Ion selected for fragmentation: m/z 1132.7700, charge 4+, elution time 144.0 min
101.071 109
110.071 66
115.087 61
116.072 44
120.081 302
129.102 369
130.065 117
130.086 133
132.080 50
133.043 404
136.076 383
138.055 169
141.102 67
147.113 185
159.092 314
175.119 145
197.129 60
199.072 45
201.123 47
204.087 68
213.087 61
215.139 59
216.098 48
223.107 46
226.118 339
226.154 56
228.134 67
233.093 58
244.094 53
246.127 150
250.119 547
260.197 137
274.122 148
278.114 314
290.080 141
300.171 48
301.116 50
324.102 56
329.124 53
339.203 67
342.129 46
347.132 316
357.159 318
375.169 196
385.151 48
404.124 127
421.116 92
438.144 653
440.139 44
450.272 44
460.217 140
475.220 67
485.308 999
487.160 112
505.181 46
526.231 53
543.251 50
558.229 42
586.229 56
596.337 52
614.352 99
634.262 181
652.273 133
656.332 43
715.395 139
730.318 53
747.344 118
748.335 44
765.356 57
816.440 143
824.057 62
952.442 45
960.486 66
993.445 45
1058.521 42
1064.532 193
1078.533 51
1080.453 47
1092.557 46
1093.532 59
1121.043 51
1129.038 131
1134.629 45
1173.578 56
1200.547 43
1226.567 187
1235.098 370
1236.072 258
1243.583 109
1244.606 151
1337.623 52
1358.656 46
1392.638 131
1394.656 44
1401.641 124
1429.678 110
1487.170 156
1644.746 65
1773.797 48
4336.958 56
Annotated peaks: y4 = 485.308 | b3 = 438.144 | a2 = 250.119 | immonium C(cam) = 133.043 | immonium Y = 136.076 | y22^2 = 1235.098 | y1-18 = 129.102 | int(PQ) = 226.118 | int(C(+57.02)LT-18) = 357.159 | immonium W = 159.092 | b2 = 278.114 | immonium F = 120.081 | int(C(+57.02)LT) = 375.169 | y19^2 = 1064.532 | y22-17^2 = 1226.567 | y1 = 147.113 | b5-18 = 634.262 | y27^2 = 1487.170 | int(C(+57.02)L-28) = 246.127 | int(C(+57.02)L) = 274.122 | y7 = 816.440 | int(C(+57.02)E) = 290.080 | y6 = 715.395 | y2 = 260.197 | b5 = 652.273 | y1-17 = 130.086 | y20^2 = 1129.038 | y25-17^2 = 1392.638 | int(C(+57.02)EN) = 404.124 | b6-18 = 747.344 | y13 = 1429.678 | immonium Q = 101.071 | y5 = 614.352 | b3-17 = 421.116 | int(PQL) = 339.203 | int(PD) = 213.087 | int(LT-18) = 197.129 | int(LT) = 215.139 | b6 = 765.356 | int(PK) = 226.154 | int(YC(+57.02)) = 324.102 | int(EN) = 244.094 | y5-18 = 596.337 | int(GDQ) = 301.116 | int(NT) = 216.098 | int(LW) = 300.171 | int(TV) = 201.123 | y12 = 1358.656 | int(PDE) = 342.129 | b6-17 = 748.335 | y29^3 = 1058.521
ID: NYC(+57.02)LTLWC(+57.02)ENTVGDQGFPDEPKESEKADANNQTTEPQLK at M+1, more likely than not or NYC(+57.02)LTLWC(+57.02)EN(+0.98)TVGDQGFPDEPKESEKADANNQTTEPQLK, less likely
Deamidation and a 13C precursor both add about 1 Da.
Source protein: Neutrophil cytosol factor 2 (NCF2, P19878)
Taxon: Homo sapiens

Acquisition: Material from Homo sapiens was analysed. Conditions of this sample: material: peripheral blood mononuclear cells; treatment: untreated control; extract: cytoplasmic proteins; method: LC-MS/MS, Q Exactive. Digestion of the proteins employed trypsin. Fragmentation was done with HCD.